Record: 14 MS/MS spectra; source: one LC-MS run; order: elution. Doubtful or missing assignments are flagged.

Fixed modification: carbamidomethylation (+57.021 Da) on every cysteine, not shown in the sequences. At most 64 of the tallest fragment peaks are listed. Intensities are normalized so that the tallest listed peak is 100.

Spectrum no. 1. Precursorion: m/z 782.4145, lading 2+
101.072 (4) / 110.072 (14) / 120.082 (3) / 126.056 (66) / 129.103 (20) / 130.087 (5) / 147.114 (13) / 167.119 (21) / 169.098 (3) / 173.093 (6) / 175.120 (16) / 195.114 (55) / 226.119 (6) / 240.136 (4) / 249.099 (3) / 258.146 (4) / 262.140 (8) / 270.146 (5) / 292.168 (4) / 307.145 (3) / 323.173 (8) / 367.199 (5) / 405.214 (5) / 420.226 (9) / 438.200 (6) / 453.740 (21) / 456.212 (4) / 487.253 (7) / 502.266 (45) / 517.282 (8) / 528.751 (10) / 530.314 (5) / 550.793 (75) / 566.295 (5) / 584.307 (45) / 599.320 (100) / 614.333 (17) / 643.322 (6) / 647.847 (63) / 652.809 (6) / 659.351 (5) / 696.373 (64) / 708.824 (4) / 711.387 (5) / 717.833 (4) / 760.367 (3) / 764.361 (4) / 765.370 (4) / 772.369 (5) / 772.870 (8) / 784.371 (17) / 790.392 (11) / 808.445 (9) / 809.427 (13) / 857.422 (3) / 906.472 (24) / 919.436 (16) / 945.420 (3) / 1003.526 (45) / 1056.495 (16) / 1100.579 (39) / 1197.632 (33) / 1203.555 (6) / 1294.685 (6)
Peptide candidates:
1. TAPPPPPPPQPPQDK	almost certain
What each peak is: 147.114 y1, 262.140 y2, 487.253 y4, 584.307 y5, 809.427 y7, 405.214 y7²⁺, 906.472 y8, 453.740 y8²⁺, 1003.526 y9, 502.266 y9²⁺, 1100.579 y10, 550.793 y10²⁺, 1197.632 y11, 599.320 y11²⁺, 1294.685 y12, 647.847 y12²⁺, 696.373 y13²⁺, 173.093 b2, 270.146 b3, 367.199 b4, 129.103 y1-H2O, 130.087 y1-NH3, 566.295 y5-H2O, 167.119 int(PP-CO), 169.098 int(AP), 195.114 int(PP), 226.119 int(PQ), 292.168 int(PPP), 323.173 int(PPQ), 420.226 int(PPPQ), 438.200 int(PPQD), 517.282 int(PPPPQ), 614.333 int(PPPPPQ), 101.072 imm. Q

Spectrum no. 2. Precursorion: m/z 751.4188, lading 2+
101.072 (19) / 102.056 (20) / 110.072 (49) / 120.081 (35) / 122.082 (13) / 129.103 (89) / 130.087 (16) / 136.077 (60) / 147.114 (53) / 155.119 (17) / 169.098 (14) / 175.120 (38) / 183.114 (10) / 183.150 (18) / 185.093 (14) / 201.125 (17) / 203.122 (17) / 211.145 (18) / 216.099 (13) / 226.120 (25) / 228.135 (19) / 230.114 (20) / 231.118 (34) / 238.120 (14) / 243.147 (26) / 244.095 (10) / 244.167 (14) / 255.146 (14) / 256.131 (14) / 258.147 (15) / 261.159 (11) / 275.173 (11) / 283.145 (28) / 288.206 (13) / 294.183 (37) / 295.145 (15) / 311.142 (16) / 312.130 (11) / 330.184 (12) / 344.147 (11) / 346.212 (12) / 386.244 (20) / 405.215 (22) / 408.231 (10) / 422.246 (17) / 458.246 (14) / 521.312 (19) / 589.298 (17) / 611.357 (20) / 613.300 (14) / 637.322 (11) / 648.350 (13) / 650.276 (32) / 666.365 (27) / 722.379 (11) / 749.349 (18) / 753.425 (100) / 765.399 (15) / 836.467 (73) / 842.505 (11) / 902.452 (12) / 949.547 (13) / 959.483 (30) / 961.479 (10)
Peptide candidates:
1. FYNKLPQGPAPAAK	highly likely
What each peak is: 147.114 y1, 386.244 y4, 611.357 y7, 836.467 y9, 949.547 y10, 311.142 b2, 666.365 b5, 129.103 y1-H2O, 130.087 y1-NH3, 201.125 y2-NH3, 722.379 y8-NH3, 648.350 b5-H2O, 283.145 a2, 226.120 int(GPA), 101.072 imm. Q, 120.081 imm. F, 136.077 imm. Y

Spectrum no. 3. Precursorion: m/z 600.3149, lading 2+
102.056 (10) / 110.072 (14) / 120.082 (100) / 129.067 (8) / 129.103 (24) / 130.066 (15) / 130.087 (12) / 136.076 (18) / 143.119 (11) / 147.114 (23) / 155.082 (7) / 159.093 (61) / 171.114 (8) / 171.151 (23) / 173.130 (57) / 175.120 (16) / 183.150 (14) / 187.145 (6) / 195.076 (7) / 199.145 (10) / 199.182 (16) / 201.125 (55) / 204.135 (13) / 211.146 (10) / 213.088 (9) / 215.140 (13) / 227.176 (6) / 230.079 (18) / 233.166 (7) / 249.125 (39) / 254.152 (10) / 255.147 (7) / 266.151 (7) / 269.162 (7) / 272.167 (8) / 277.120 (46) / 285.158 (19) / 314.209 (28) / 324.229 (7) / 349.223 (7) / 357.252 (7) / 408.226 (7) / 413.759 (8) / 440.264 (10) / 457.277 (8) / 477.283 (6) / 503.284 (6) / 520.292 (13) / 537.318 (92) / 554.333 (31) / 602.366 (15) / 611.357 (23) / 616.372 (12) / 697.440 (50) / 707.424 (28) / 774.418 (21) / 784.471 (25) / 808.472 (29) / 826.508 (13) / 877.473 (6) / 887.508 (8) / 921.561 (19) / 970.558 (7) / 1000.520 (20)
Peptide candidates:
1. DNWSPALQIR	more likely than not
What each peak is: 175.120 y1, 697.440 y6, 349.223 y6²⁺, 784.471 y7, 970.558 y8, 230.079 b2, 159.093 imm. W

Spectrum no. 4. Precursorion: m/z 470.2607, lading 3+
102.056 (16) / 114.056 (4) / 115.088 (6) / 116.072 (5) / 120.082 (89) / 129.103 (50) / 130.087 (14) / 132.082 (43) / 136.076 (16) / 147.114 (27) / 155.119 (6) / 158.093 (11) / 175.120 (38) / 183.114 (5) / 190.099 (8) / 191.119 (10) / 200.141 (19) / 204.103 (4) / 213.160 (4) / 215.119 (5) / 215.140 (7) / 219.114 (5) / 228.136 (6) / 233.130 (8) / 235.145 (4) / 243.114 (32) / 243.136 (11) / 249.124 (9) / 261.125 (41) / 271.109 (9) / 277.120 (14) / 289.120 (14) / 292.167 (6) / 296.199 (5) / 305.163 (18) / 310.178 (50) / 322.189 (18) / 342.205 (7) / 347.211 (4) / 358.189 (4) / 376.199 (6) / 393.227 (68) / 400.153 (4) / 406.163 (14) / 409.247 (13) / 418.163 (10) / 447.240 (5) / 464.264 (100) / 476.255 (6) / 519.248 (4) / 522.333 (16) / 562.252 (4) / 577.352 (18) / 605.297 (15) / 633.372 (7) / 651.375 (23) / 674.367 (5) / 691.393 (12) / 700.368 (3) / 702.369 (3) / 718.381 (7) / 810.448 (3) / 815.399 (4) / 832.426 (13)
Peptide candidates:
1. AKFEELNIAAFR	almost certain
What each peak is: 175.120 y1, 322.189 y2, 393.227 y3, 464.264 y4, 577.352 y5, 691.393 y6, 200.141 b2, 347.211 b3, 476.255 b4, 605.297 b5, 718.381 b6, 832.426 b7, 158.093 y1-NH3, 305.163 y2-NH3, 376.199 y3-NH3, 447.240 y4-NH3, 674.367 y6-NH3, 183.114 b2-NH3, 700.368 b6-H2O, 815.399 b7-NH3, 191.119 int(AF-CO), 215.140 int(EL-CO), 219.114 int(AF), 228.136 int(LN), 243.136 int(EL), 249.124 int(FE-CO), 277.120 int(FE), 406.163 int(FEE), 519.248 int(FEEL), 102.056 imm. E, 120.082 imm. F

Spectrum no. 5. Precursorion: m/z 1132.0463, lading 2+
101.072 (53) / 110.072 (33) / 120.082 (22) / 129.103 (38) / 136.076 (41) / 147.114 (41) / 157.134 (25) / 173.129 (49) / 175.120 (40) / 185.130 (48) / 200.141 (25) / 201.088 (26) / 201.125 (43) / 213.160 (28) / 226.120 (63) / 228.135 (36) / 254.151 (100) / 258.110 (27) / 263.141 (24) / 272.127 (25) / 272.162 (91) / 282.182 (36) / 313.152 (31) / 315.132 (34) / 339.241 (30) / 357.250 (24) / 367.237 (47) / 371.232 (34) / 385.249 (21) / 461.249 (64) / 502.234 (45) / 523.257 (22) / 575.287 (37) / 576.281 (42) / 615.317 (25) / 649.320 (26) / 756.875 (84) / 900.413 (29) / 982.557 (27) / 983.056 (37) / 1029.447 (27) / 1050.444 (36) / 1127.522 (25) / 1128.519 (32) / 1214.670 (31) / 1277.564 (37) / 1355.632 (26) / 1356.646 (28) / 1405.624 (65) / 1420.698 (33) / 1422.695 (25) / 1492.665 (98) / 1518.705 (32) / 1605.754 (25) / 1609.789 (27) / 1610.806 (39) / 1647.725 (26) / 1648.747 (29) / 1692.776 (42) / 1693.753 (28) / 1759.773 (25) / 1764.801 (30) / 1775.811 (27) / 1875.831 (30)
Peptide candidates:
1. VSIAEASLSGANIQCWDNATR	almost certain
What each peak is: 175.120 y1, 461.249 y4, 576.281 y5, 1050.444 y8, 1277.564 y10, 1405.624 y12, 1492.665 y13, 1605.754 y14, 1692.776 y15, 371.232 b4, 1875.831 y17-NH3, 282.182 b3-H2O, 254.151 int(SIA-H2O), 272.127 int(AEA), 272.162 int(SIA), 101.072 imm. Q

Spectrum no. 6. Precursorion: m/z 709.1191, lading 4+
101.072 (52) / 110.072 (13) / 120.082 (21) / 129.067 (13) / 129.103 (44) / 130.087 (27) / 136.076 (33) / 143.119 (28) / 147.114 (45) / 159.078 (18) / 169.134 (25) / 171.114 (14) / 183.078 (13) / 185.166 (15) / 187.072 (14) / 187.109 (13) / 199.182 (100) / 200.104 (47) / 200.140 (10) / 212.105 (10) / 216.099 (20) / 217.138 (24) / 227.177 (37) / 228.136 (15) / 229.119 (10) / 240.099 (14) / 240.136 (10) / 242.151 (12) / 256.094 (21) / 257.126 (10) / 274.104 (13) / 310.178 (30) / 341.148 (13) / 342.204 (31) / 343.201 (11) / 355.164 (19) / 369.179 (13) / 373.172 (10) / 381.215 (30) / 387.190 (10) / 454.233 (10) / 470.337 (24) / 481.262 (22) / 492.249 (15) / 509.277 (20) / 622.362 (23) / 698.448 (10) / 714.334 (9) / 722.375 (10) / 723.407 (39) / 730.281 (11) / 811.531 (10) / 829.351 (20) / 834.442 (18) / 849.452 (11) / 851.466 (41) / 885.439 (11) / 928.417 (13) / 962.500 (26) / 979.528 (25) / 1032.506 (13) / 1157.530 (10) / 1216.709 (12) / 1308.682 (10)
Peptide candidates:
1. LLDASVVGQEHYDVATGVQQTLQAYK	highly likely
What each peak is: 147.114 y1, 310.178 y2, 381.215 y3, 509.277 y4, 622.362 y5, 723.407 y6, 851.466 y7, 979.528 y8, 227.177 b2, 342.204 b3, 129.103 y1-H2O, 130.087 y1-NH3, 492.249 y4-NH3, 834.442 y7-NH3, 962.500 y8-NH3, 481.262 y8-H2O²⁺, 199.182 a2, 143.119 int(VA-CO), 159.078 int(AS), 171.114 int(VA), 187.072 int(DA), 187.109 int(SV), 200.104 int(QA), 200.140 int(VQ-CO), 228.136 int(VQ), 229.119 int(LD), 242.151 int(LQ), 256.094 int(DAS-H2O), 257.126 int(QQ), 274.104 int(DAS), 343.201 int(QTL), 373.172 int(DASV), 387.190 int(LDAS), 101.072 imm. Q, 110.072 imm. H, 136.076 imm. Y

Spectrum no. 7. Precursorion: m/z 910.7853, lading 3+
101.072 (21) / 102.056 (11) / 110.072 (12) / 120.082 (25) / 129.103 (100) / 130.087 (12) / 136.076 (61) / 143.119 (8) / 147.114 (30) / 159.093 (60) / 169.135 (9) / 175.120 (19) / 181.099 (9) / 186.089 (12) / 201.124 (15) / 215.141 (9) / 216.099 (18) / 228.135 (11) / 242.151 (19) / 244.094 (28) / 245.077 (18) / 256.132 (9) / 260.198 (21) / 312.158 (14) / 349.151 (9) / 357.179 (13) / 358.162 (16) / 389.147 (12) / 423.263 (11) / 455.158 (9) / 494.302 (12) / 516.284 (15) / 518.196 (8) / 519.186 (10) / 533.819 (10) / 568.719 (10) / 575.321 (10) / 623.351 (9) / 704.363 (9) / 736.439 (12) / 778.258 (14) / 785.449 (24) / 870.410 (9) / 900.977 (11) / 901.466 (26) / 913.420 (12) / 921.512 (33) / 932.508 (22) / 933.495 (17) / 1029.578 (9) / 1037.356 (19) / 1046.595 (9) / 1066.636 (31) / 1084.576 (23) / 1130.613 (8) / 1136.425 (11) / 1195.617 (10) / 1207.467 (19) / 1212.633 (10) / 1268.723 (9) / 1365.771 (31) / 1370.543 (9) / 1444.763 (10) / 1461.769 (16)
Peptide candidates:
1. DELIVSGNSLEAVSQNAADIQQICR	less likely
What each peak is: 175.120 y1, 704.363 y5, 245.077 b2, 358.162 b3, 101.072 imm. Q, 102.056 imm. E

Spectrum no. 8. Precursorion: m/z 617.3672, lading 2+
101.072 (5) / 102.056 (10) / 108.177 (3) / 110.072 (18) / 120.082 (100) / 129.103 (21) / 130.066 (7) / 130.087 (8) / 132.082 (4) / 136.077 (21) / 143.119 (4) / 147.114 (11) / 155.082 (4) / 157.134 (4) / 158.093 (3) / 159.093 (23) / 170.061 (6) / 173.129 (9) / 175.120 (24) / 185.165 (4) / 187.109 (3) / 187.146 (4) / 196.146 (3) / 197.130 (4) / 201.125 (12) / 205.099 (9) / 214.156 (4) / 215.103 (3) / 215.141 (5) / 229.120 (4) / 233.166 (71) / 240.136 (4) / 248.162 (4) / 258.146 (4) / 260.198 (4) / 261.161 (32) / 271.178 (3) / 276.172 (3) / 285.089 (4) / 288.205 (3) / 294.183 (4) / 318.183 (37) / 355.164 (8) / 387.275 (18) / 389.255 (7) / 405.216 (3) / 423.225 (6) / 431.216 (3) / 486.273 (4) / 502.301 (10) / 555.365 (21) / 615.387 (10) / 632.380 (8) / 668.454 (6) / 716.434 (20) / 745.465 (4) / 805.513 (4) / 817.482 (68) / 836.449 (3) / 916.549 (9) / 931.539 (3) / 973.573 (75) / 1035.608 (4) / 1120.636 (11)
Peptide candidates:
1. LFGVTTLDVLR	almost certain
What each peak is: 175.120 y1, 288.205 y2, 387.275 y3, 502.301 y4, 615.387 y5, 716.434 y6, 817.482 y7, 916.549 y8, 973.573 y9, 1120.636 y10, 261.161 b2, 318.183 b3, 158.093 y1-NH3, 271.178 y2-NH3, 233.166 a2, 173.129 int(VT-CO), 187.109 int(DV-CO), 187.146 int(TL-CO), 197.130 int(TL-H2O), 201.125 int(VT), 205.099 int(FG), 215.103 int(DV), 215.141 int(TL), 229.120 int(LD), 240.136 int(GVT-H2O), 258.146 int(GVT), 405.216 int(FGVT), 431.216 int(TTLD), 120.082 imm. F

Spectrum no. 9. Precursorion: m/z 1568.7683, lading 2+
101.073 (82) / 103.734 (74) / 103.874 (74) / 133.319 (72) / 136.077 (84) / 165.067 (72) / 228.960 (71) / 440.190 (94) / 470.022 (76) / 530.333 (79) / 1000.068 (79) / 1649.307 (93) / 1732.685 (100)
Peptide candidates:
1. YQLGDNNNLFDWTYVGNVADAHVLAAQK	about even
What each peak is: 530.333 y5, 136.077 imm. Y

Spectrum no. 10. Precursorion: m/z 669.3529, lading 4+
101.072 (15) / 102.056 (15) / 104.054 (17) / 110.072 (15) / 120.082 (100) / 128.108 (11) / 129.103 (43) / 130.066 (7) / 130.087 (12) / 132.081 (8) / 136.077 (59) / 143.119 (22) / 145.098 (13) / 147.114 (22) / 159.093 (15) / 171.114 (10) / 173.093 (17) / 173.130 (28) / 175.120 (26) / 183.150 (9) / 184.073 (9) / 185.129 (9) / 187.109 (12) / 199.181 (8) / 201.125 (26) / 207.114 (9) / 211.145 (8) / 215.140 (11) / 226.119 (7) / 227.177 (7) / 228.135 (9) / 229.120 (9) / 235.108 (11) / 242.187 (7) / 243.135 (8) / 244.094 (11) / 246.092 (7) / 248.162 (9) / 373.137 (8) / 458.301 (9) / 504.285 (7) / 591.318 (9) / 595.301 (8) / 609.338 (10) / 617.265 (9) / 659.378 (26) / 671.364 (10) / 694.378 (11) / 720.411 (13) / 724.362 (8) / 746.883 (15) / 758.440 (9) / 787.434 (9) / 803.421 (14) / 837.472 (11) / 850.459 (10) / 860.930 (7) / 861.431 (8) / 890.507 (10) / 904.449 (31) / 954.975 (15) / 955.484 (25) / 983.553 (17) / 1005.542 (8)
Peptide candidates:
1. MNEELINSAVSFLKDPQVGGSPLTK	highly likely
What each peak is: 147.114 y1, 248.162 y2, 458.301 y4, 659.378 y7, 758.440 y8, 983.553 y10, 787.434 y15²⁺, 246.092 b2, 617.265 b5, 129.103 y1-H2O, 130.087 y1-NH3, 373.137 int(NEE), 504.285 int(FLKD), 101.072 imm. Q, 102.056 imm. E, 104.054 imm. M, 120.082 imm. F

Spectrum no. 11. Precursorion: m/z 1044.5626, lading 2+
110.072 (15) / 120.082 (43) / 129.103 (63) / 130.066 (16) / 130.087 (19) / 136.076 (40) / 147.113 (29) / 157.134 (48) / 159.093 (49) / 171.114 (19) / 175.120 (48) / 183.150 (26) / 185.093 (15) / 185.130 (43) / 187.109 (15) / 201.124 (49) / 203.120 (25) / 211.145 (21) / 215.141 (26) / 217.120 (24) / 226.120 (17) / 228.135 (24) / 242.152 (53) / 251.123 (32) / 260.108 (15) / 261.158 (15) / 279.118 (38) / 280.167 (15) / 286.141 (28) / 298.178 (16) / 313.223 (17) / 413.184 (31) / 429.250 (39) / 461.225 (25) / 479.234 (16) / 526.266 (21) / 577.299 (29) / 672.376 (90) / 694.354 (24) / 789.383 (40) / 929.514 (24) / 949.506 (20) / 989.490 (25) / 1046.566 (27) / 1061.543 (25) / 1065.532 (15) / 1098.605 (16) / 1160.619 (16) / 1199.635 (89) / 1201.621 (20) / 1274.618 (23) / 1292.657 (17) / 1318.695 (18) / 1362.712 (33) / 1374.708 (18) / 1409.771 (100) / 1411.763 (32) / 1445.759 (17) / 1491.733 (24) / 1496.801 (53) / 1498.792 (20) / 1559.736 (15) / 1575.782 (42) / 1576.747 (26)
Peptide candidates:
1. FMVTLSPIPISLPDSTVDR	almost certain
What each peak is: 175.120 y1, 577.299 y5, 789.383 y7, 989.490 y9, 1199.635 y11, 1409.771 y13, 1496.801 y14, 279.118 b2, 479.234 b4, 461.225 b4-H2O, 251.123 a2, 280.167 int(LSP-H2O), 298.178 int(LSP), 120.082 imm. F

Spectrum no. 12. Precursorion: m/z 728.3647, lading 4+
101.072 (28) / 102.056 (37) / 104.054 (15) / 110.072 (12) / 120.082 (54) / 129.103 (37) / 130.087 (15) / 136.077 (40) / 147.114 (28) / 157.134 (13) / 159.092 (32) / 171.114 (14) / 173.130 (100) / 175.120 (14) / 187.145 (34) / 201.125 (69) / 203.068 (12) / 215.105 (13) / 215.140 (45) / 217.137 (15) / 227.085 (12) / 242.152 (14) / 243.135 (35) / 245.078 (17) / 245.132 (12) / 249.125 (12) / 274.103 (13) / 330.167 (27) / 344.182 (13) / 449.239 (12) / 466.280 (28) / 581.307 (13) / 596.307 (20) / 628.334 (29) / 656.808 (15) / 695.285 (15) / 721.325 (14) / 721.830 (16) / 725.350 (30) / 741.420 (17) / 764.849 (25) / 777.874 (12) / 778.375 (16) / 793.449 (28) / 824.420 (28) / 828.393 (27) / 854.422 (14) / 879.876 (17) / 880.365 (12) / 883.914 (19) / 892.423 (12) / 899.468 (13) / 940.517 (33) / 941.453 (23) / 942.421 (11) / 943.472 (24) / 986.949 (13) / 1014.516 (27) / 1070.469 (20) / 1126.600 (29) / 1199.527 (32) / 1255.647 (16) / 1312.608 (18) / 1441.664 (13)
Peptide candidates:
1. DKIEAALSDALQTLEIEESSADDYRK	almost certain
What each peak is: 147.114 y1, 466.280 y3, 581.307 y4, 1070.469 y9, 1199.527 y10, 1312.608 y11, 656.808 y11²⁺, 1441.664 y12, 721.325 y12²⁺, 777.874 y13²⁺, 828.393 y14²⁺, 892.423 y15²⁺, 628.334 b6, 741.420 b7, 943.472 b9, 1014.516 b10, 1255.647 b12, 129.103 y1-H2O, 130.087 y1-NH3, 883.914 y15-NH3²⁺, 274.103 int(SDA), 344.182 int(TLE), 101.072 imm. Q, 102.056 imm. E, 136.077 imm. Y, 721.830 y12²⁺ isotope, 778.375 y13²⁺ isotope

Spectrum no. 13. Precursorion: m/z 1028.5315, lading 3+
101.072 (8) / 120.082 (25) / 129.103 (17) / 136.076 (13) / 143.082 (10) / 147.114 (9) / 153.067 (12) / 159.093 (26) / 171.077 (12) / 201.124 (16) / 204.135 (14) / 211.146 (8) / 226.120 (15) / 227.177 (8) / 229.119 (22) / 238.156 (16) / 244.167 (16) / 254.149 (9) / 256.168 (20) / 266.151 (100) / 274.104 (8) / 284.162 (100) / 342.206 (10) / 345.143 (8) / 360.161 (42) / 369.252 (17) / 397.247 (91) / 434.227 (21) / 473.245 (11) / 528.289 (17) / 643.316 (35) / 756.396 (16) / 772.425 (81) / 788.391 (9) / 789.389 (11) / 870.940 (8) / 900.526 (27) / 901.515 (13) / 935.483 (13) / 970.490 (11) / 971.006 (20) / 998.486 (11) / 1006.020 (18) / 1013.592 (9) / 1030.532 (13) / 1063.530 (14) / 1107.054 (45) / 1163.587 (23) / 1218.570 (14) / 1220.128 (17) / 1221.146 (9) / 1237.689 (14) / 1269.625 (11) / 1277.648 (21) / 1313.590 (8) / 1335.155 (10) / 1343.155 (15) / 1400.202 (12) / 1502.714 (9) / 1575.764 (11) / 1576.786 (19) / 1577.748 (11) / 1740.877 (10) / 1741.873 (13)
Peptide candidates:
1. FPGYLPPVSVNSEDPLFLLYTSGSTGTPK	about even
What each peak is: 147.114 y1, 244.167 y2, 998.486 y10, 1063.530 y20²⁺, 1107.054 y21²⁺, 1502.714 b14, 129.103 y1-H2O, 120.082 imm. F, 136.076 imm. Y

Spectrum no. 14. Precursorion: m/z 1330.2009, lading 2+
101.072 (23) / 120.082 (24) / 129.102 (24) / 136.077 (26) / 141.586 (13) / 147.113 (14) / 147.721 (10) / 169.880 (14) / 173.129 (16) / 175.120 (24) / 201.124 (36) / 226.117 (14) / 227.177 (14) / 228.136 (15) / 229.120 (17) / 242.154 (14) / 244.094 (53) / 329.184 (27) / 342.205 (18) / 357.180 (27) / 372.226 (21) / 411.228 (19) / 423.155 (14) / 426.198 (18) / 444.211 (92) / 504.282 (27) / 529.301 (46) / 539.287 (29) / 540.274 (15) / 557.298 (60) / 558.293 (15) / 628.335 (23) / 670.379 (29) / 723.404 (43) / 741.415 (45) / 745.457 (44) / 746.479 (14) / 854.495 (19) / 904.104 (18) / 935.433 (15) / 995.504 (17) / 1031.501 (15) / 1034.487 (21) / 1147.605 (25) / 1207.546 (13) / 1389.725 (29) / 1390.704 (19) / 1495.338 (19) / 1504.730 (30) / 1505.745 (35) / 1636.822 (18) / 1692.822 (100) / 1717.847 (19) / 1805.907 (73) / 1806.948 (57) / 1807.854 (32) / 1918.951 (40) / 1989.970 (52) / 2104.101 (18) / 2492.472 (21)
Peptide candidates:
1. SLQDIIAILGMDELSEADKLTVER	almost certain
What each peak is: 175.120 y1, 504.282 y4, 745.457 y6, 1147.605 y10, 1389.725 y12, 1504.730 y13, 1692.822 y15, 1805.907 y16, 1918.951 y17, 995.504 y18²⁺, 201.124 b2, 329.184 b3, 444.211 b4, 557.298 b5, 670.379 b6, 741.415 b7, 854.495 b8, 426.198 b4-H2O, 539.287 b5-H2O, 540.274 b5-NH3, 723.404 b7-H2O, 173.129 a2, 529.301 a5, 227.177 int(II), 229.120 int(DI), 244.094 int(QD), 342.205 int(DII), 357.180 int(LQD), 101.072 imm. Q, 1505.745 y13 isotope

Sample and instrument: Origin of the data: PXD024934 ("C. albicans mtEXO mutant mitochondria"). Sample origin: Candida albicans. Sample details: material: isolated mitochondria; extract: FASP trypsin digest. Enzymatic digestion was performed using trypsin. The instrument in this experiment was LTQ Orbitrap Elite; ions were fragmented by HCD.